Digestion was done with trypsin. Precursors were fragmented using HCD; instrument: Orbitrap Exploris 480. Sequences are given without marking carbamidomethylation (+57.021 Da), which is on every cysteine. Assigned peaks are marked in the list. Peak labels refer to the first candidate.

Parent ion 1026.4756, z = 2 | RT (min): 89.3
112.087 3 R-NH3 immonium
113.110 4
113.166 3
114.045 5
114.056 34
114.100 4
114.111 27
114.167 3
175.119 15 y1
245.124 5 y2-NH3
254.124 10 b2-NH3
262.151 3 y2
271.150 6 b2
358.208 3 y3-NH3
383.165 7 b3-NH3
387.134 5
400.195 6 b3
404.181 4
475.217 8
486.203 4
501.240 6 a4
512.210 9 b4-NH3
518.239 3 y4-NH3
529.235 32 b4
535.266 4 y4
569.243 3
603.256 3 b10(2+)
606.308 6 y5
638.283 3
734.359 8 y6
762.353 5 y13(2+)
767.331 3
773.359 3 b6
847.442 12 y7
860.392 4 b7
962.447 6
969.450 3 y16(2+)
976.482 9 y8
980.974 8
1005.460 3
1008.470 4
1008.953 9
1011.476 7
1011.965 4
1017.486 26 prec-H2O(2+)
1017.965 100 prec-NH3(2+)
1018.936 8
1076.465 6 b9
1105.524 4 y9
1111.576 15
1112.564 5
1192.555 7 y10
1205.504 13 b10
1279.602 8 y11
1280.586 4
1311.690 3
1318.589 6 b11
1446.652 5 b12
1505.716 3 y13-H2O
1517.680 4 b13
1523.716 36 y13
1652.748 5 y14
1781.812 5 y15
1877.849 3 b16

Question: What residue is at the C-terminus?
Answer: R (arginine).

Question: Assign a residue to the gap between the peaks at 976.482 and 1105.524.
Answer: That is a gap of 129.042, so it matches glutamate (E) (residue mass 129.043).

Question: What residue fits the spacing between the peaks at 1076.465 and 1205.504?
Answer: Delta = 129.039; match: glutamate (E) (residue mass 129.043).

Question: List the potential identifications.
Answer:
1) NREEPFSSEEIQACLSR | 99%